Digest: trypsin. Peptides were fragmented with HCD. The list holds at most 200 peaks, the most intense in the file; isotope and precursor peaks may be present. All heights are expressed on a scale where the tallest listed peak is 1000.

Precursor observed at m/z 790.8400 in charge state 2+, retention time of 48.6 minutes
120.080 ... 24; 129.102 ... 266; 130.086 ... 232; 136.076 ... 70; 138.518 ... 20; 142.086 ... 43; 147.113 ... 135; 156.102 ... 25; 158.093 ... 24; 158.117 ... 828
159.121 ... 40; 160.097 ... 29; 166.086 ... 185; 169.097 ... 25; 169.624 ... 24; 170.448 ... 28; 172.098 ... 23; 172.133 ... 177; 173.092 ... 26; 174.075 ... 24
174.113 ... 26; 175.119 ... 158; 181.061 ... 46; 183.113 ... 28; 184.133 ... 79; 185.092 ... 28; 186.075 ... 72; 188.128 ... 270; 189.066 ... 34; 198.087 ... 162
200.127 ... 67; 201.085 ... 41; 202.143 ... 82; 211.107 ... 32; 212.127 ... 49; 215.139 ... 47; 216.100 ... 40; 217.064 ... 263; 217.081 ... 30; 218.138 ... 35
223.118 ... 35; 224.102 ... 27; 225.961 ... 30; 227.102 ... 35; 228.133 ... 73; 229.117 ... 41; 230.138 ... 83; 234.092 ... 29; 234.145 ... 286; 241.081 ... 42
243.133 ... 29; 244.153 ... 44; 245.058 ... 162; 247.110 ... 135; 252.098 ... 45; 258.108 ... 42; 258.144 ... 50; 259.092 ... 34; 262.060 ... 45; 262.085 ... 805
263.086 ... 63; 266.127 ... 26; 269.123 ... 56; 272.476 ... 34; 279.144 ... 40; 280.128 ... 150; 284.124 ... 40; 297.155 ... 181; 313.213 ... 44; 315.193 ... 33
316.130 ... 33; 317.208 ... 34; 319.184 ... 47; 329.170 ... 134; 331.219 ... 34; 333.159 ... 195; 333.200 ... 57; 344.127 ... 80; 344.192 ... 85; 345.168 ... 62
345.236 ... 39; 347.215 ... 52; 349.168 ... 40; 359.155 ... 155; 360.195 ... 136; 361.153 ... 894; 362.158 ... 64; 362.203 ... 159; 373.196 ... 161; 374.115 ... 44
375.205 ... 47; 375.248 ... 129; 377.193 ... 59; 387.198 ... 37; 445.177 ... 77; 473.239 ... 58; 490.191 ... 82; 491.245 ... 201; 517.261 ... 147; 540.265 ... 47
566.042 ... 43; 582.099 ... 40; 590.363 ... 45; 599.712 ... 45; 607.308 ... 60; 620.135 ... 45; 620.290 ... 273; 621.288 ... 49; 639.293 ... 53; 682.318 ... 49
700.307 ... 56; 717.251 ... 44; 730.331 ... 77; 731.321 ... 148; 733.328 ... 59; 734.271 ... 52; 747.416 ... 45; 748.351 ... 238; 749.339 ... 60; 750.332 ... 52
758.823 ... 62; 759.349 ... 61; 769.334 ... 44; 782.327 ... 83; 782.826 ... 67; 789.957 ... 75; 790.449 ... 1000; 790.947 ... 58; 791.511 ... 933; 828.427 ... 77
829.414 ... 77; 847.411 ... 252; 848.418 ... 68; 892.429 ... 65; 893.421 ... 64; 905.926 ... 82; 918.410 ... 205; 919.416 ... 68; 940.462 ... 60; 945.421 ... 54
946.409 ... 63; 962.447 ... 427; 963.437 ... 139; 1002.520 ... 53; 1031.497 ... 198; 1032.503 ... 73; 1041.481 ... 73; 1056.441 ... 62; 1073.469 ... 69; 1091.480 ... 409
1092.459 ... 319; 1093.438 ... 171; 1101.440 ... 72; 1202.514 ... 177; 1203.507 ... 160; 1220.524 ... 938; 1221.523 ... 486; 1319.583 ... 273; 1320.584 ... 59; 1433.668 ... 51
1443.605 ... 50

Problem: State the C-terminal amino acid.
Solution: Lysine, K.

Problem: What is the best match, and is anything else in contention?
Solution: {"M[Oxidation]NVEEDVQEEQSK": 0.99}

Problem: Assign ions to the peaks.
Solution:
ion	m/z
y1	147.113
y2	234.145
y3	362.203
y4	491.245
y5	620.290
y6	748.351
y7	847.411
y8	962.447
y9	1091.480
y10	1220.524
y11	1319.583
b2	262.085
b3	361.153
b4	490.191
b6	734.271
y1-H2O	129.102
y1-NH3	130.086
y3-H2O	344.192
y4-H2O	473.239
y6-H2O	730.331
y6-NH3	731.321
y7-H2O	829.414
y8-NH3	945.421
y9-H2O	1073.469
y10-H2O	1202.514
b2-CH4SO	198.087
b2-NH3	245.058
b3-CH4SO	297.155
b3-NH3	344.127
b6-NH3	717.251
b7-CH4SO	769.334
a2	234.092
a3	333.159
precursor-NH3^2	782.327
VE-H2O internal	211.107
VQ internal	228.133
VE internal	229.117
EE-H2O internal	241.081
QE internal	258.108
EE internal	259.092
b3 M+1	362.158
y5 M+1	621.288
precursor-NH3^2 M+1	782.826
y7 M+1	848.418
y10-H2O M+1	1203.507
y10 M+1	1221.523
y11 M+1	1320.584

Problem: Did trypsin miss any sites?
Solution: Missed cleavages: none.

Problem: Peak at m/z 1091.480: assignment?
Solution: m/z 1091.480 represents y9, namely the last 9 residues (EDVQEEQSK), charge 1+.

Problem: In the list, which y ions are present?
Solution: y1, y2, y3, y4, y5, y6, y7, y8, y9, y10 and y11.